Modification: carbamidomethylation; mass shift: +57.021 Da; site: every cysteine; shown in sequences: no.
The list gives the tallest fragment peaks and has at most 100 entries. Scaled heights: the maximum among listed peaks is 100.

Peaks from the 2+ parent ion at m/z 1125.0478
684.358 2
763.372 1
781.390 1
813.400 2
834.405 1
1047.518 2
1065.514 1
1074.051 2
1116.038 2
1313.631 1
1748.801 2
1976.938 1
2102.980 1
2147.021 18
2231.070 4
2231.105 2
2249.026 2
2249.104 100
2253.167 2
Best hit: NISDTHLFVFIHGGSFTGGDK (60%)
Observed mass: 2248.081 Da
Peak labels: 763.372 = b7-H2O, 781.390 = b7, 813.400 = b15 2+, 1116.038 = precursor-H2O 2+, 2102.980 = b20, 2249.104 = precursor

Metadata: Species: Chryseobacterium nematophagum. Experimental condition: material: culture supernatant (secreted proteins); genotype: wild type; time: overnight culture; extract: TCA precipitation. The protease here was trypsin. What were the spectra measured on? timsTOF HT.